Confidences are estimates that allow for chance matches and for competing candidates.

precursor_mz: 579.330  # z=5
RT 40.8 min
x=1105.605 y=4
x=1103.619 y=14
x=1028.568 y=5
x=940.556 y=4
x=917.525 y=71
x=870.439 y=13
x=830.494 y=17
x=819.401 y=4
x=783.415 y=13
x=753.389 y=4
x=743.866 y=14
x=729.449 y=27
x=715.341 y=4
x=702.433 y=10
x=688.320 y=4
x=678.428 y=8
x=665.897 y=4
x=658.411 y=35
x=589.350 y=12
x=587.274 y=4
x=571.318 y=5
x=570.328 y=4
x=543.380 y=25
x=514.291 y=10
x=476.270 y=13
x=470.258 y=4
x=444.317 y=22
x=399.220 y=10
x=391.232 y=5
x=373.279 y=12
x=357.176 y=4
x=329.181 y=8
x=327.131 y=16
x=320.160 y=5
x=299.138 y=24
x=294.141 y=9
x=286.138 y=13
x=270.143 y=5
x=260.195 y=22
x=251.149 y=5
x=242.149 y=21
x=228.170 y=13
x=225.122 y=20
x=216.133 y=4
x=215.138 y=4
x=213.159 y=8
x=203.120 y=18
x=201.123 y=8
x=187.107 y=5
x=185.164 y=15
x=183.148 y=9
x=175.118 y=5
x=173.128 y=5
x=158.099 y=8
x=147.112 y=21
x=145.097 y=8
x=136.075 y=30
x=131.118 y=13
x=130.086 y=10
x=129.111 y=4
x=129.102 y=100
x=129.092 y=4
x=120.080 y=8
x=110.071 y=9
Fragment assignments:
y1: 147.11
y2: 260.20
y3: 373.28
y4: 444.32
y5: 543.38
y6: 658.41
y7: 729.45
y8: 830.49
b2: 228.17
b3: 391.23
b11^2: 665.90
y1-H2O: 129.10
y1-NH3: 130.09
internal ADV: 286.14
internal ADVA: 357.18
internal DVAL: 399.22
H immonium: 110.07
Y immonium: 136.08
Assignment: VKYYVSKIVIHPKYQDTTADVALLK (90%)
Modified residues: none | Elemental formula: C136H218N32O37 | Intensity explained: 45% | Bonds covered: 11 of 24 | Protein's organism: Homo sapiens | Residues whose order the peaks leave open: V1-K2, Y4-H11, P12-T17

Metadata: Origin (species): Homo sapiens. Digestion of the proteins employed trypsin. Fragmentation was carried out by HCD.